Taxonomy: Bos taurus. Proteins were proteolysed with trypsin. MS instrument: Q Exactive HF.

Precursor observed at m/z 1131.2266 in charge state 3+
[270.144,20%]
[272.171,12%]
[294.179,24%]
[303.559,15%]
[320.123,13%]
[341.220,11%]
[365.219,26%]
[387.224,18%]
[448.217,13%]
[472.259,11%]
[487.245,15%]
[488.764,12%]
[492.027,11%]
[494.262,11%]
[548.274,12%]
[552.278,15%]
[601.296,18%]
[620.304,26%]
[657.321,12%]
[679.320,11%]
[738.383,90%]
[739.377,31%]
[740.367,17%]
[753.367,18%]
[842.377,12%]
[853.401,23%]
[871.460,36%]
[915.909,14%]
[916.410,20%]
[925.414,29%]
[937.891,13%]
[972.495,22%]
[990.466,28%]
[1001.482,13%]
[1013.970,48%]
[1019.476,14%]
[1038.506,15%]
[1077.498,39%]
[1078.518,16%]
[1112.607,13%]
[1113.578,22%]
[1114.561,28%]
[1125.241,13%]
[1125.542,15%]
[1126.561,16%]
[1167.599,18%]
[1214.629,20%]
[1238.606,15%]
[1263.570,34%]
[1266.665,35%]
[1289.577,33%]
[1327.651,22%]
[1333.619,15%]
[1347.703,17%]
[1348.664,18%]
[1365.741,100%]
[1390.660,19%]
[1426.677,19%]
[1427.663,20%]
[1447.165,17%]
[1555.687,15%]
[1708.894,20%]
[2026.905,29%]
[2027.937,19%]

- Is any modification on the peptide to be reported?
  No, none.

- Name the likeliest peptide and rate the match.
  LSSVLLNSHTDVVPVFQEYWSHDPFEAFK - very strong

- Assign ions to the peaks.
  1365.74 (b13), 738.38 (y6), 1013.97 (y16(2+)), 1077.50 (y9), 1266.67 (b12), 1263.57 (y10), 2026.91 (y16), 990.47 (y8), 365.22 (y3), 294.18 (y2), 853.40 (y7), 1327.65 (b23(2+)), 916.41 (y14(2+) M+1), 1708.89 (b16), 270.14 (b3-18), 1167.60 (b11), 601.30 (int. PVFQE), 387.22 (b4), 1347.70 (b13-18), 1125.54 (prec-17(3+)), 1555.69 (y12), 915.91 (y14(2+)), 1125.24 (prec-18(3+)), 842.38 (y13(2+)), 494.26 (y4), 341.22 (int. LLN)

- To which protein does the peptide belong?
  N-acyl-aliphatic-L-amino acid amidohydrolase (ACY1, F6REA4), residues 72 to 100.

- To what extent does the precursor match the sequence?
  The m/z should be 1131.2260 in theory, so the error is +0.6 ppm.

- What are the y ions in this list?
  y2, y3, y4, y6, y7, y8, y9, y10, y12, y13, y14 and y16.

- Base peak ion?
  That peak, m/z 1365.741, is b13: the first 13 residues (LSSVLLNSHTDVV), charge 1+.